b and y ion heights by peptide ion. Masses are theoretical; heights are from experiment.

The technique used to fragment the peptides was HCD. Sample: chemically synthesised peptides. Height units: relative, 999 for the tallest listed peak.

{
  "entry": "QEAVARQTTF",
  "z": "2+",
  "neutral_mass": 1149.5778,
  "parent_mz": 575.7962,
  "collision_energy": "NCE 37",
  "Mz": [166.09,258.11,267.13,329.15,428.21,493.26,496.24,652.34,655.35,723.38,783.41,822.45,884.46,893.48,985.51,1022.53],
  "i": [292,167,149,138,10,110,13,158,62,714,18,379,19,999,14,179],
  "annotation": ["y1","b2","y2","b3","b4","b9 2+","y4","y5","b6","y6","b7","y7","b8","y8","b9","y9"]
}

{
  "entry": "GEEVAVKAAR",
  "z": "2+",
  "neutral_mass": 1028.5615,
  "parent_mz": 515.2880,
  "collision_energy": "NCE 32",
  "Mz": [175.12,187.07,246.16,272.68,308.20,316.11,317.19,357.73,415.18,422.26,445.29,486.22,486.78,544.36,585.29,615.39,714.46,784.42,843.50,855.46],
  "i": [84,528,35,26,113,508,174,271,82,271,362,101,45,428,35,999,300,10,245,10],
  "annotation": ["y1","b2","y2","y5 2+","y6 2+","b3","y3","y7 2+","b4","y8 2+","y4","b5","y9 2+","y5","b6","y6","y7","b8","y8","b9"]
}

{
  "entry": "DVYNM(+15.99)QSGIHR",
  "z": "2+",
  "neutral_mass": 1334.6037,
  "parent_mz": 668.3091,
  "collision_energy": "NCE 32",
  "Mz": [175.12,215.10,312.18,378.17,422.71,425.26,479.73,482.28,492.21,561.26,569.32,610.80,639.24,697.37,844.41,958.45,1121.52],
  "i": [635,478,705,138,185,123,382,469,96,549,999,92,59,906,471,716,351],
  "annotation": ["y1","b2","y2","b3","y7 2+","y3","y8 2+","y4","b4","y9 2+","y5","y10 2+","b5","y6","y7","y8","y9"]
}

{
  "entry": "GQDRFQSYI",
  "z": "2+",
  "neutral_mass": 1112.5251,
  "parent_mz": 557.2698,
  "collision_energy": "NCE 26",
  "Mz": [132.10,186.09,295.17,410.19,491.72,604.28,732.34,819.37,928.45,982.44],
  "i": [493,105,394,145,105,89,579,999,192,861],
  "annotation": ["y1","b2","y2","b7 2+","b8 2+","b5","b6","b7","y7","b8"]
}

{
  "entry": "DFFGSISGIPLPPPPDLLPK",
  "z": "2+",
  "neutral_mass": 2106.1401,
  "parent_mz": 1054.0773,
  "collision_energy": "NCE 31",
  "Mz": [147.11,244.17,263.10,357.25,410.17,467.19,470.33,554.22,667.31,682.41,754.34,779.47,811.36,876.52,924.45,973.57,1021.50,1086.66,1183.71,1296.79,1328.69,1425.74,1440.85,1522.79,1553.93],
  "i": [30,100,66,28,60,76,33,97,81,29,40,139,79,197,54,999,21,27,790,24,10,26,87,81,14],
  "annotation": ["y1","y2","b2","y3","b3","b4","y4","b5","b6","y6","b7","y7","b8","y8","b9","y9","b10","y10","y11","y12","b13","b14","y14","b15","y15"]
}

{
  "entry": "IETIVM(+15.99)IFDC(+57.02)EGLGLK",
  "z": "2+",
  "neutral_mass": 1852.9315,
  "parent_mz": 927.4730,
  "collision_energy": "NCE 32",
  "Mz": [147.11,243.13,260.20,317.22,344.18,430.30,457.27,487.32,556.33,616.37,649.81,703.37,776.40,891.42,1038.49,1151.58,1298.61,1397.68,1510.76],
  "i": [90,570,38,219,728,78,135,333,72,89,36,75,316,401,999,626,516,380,65],
  "annotation": ["y1","b2","y2","y3","b3","y4","b4","y5","b5","y6","y11 2+","b6","y7","y8","y9","y10","y11","y12","y13"]
}

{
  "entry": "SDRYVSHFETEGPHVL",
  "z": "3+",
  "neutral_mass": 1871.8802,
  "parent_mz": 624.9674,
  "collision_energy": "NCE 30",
  "Mz": [132.10,231.17,359.17,368.23,423.20,465.28,496.73,522.23,522.30,561.25,583.29,611.78,621.30,626.80,651.35,676.30,704.81,708.33,752.39,753.34,821.87,845.39,881.44,1028.50],
  "i": [141,163,28,63,507,65,317,39,126,403,40,148,156,31,34,119,999,308,187,466,314,246,213,152],
  "annotation": ["y1","y2","b3","y3","b7 2+","y4","b8 2+","b4","y5","b9 2+","y10 2+","b10 2+","b5","y11 2+","y6","b11 2+","b12 2+","b6","y7","b13 2+","b14 2+","b7","y8","y9"]
}

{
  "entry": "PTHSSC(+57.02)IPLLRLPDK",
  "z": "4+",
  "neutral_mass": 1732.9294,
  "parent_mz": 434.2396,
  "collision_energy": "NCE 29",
  "Mz": [147.11,168.59,212.10,255.62,262.14,317.87,335.63,336.17,359.19,371.23,392.18,423.20,427.78,472.28,476.30,510.23,512.62,532.84,546.30,612.86,656.38,670.26,699.89,741.46,768.42,783.35,854.55,951.60],
  "i": [122,9,19,25,9,119,119,19,41,32,11,18,59,15,999,21,25,32,43,24,23,252,17,146,11,20,90,77],
  "annotation": ["y1","b3 2+","b4 2+","b5 2+","y2","y8 3+","b6 2+","b3","y3","y6 2+","b7 2+","b4","y7 2+","y4","y8 2+","b5","y13 3+","y9 2+","y14 3+","y10 2+","y11 2+","b6","y12 2+","y6","y13 2+","b7","y7","y8"]
}

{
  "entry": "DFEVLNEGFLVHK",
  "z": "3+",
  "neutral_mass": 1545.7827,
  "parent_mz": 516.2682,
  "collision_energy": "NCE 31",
  "Mz": [147.11,263.10,284.17,383.24,392.15,472.25,528.80,578.33,642.85,700.41,829.46,943.50,1056.58],
  "i": [438,671,591,224,326,589,927,324,531,938,495,999,197],
  "annotation": ["y1","b2","y2","y3","b3","y8 2+","y9 2+","y10 2+","y11 2+","y6","y7","y8","y9"]
}

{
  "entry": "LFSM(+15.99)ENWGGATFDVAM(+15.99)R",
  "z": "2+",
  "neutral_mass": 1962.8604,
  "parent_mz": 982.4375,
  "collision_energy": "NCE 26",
  "Mz": [175.12,261.16,322.15,348.19,393.19,492.26,495.23,607.29,624.27,738.31,754.36,808.85,852.36,855.40,924.39,925.90,926.44,981.41,983.46,1038.43,1040.48,1109.47,1210.52,1226.56,1340.61,1469.65],
  "i": [102,62,95,44,318,169,43,211,88,105,179,50,148,381,199,48,155,32,342,24,999,58,35,311,164,82],
  "annotation": ["y1","b2","y2","b3","y3","y4","b4","y5","b5","b6","y6","y14 2+","y15 2+","y7","b7","y16 2+","y8","b8","y9","b9","y10","b10","b11","y11","y12","y13"]
}

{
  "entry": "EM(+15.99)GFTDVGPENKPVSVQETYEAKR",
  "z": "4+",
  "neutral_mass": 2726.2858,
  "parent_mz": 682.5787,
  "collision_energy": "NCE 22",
  "Mz": [175.12,277.09,334.11,374.25,384.21,448.73,469.58,481.18,503.29,512.76,550.29,562.29,605.81,625.66,644.67,666.36,677.69,697.25,703.87,716.03,749.71,767.40,796.32,798.74,817.74,824.94,896.45,937.98,966.49],
  "i": [17,98,11,11,27,12,14,15,14,27,27,10,20,134,996,50,448,36,131,441,999,31,20,90,601,16,34,24,46],
  "annotation": ["y1","b2","b3","y3","y6 2+","y7 2+","y12 3+","b4","y4","y8 2+","y14 3+","y9 2+","y10 2+","y16 3+","y17 3+","y5","y18 3+","b6","y12 2+","y19 3+","y20 3+","y6","b7","y21 3+","y22 3+","y14 2+","y7","y16 2+","y17 2+"]
}

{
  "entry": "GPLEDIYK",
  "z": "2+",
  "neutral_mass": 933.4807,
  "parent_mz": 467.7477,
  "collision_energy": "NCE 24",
  "Mz": [147.11,155.08,268.17,310.18,390.71,397.21,423.26,439.24,512.24,538.29,625.32,667.33,780.41,788.38,877.47],
  "i": [134,656,163,159,63,56,84,752,42,212,35,710,999,27,9],
  "annotation": ["y1","b2","b3","y2","y6 2+","b4","y3","y7 2+","b5","y4","b6","y5","y6","b7","y7"]
}